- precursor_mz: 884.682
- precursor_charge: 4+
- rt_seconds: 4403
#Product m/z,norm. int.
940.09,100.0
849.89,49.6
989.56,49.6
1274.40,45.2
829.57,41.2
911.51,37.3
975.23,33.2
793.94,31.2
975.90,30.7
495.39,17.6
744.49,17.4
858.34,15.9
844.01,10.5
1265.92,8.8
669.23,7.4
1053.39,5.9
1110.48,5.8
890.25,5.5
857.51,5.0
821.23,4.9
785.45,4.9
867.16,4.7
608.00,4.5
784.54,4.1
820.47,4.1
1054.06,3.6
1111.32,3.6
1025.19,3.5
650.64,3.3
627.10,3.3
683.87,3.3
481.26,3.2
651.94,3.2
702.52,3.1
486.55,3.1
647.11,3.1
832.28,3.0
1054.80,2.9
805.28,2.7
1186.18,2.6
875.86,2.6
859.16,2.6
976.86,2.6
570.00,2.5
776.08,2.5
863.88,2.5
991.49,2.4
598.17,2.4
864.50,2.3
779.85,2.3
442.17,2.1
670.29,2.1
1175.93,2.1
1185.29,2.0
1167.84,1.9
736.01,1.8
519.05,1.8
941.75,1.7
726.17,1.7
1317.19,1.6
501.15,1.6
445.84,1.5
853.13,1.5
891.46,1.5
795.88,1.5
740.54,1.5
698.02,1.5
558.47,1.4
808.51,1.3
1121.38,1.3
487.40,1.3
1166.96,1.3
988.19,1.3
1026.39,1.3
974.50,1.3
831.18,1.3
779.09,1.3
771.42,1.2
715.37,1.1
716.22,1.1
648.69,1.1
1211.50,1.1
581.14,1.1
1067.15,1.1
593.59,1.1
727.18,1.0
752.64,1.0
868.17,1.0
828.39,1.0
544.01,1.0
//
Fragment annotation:
ion	m/z
y13²⁺	911.51
y14²⁺ +G	940.09
y15²⁺ +A	975.23
y16²⁺ +V	1025.19
y18²⁺ +NG	1110.48
y21²⁺ +PVM	1274.40
y21³⁺	849.89
b7	989.56
b7²⁺	495.39
b12²⁺	744.49
b13²⁺ +V	793.94
b14²⁺ +A	829.57
b15²⁺ +G	858.34
y21-NH3²⁺	1265.92
y21-H2O³⁺	844.01
Hits: {"(+229.16)-MSAQENVPVMNGVAGPDSEDYNPWADRK(+229.16)": "99%"}
Monoisotopic mass: 3534.6913 Da
Explained intensity: 69%
Bond coverage: 6 of 27
Source protein: BAR/IMD domain-containing adapter protein 2 (Baiap2, Q8BKX1)
Protein positions: 291-318
Neutral mass: 3534.699 Da
Residues whose order the peaks leave open: M1-V7, P8-M10, N11-G12, P16-K28

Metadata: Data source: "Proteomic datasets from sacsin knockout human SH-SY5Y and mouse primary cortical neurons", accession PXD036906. The sample originates from Mus musculus. Digestion: trypsin. Fragmentation used: CID. Fragment m/z values are accurate only to about 0.5.